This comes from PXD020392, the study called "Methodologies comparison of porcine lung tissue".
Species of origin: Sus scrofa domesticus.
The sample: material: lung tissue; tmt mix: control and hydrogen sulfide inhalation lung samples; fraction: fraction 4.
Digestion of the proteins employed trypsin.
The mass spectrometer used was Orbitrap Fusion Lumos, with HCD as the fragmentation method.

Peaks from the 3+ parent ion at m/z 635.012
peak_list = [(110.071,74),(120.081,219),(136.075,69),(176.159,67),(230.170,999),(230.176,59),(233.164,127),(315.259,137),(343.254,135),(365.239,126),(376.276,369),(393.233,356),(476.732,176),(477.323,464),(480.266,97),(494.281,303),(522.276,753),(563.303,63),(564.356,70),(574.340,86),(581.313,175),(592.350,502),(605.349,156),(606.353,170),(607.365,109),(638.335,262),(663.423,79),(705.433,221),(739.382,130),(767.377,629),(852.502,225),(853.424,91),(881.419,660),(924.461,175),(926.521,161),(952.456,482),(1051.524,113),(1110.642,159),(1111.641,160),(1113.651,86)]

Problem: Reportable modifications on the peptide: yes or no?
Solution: Yes. Mods: a TMT 6/10/11-plex tag on the N-terminus and a TMT 6/10/11-plex tag on K13.

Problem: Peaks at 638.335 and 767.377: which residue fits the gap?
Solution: A residue mass of 129.043, that of glutamate (E), matches the observed gap of 129.042.

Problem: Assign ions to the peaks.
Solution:
* 376.276 = y(1)
* 477.323 = y(2)
* 592.350 = y(3)
* 705.433 = y(4)
* 852.502 = y(5)
* 393.233 = b(1)
* 480.266 = b(2)
* 581.313 = b(3)
* 638.335 = b(4)
* 767.377 = b(5)
* 881.419 = b(6)
* 952.456 = b(7)
* 1051.524 = b(8)
* 574.340 = y(3)-H2O
* 563.303 = b(3)-H2O
* 365.239 = a(1)
* 739.382 = a(5)
* 853.424 = a(6)
* 924.461 = a(7)
* 120.081 = immonium F
* 136.075 = immonium Y
* 230.170 = whole tag

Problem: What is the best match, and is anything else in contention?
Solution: [+229.1629]-YSTGENAVFIDTK[+229.1629] (confidence 99%)

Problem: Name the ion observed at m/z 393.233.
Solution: mz=393.233; ion=b(1); description=the first residue (Y), charge 1+

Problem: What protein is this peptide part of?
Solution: Oxysterol-binding protein (A0A481BHZ3), residues 656 to 668 (other genes whose proteins hold it: 9).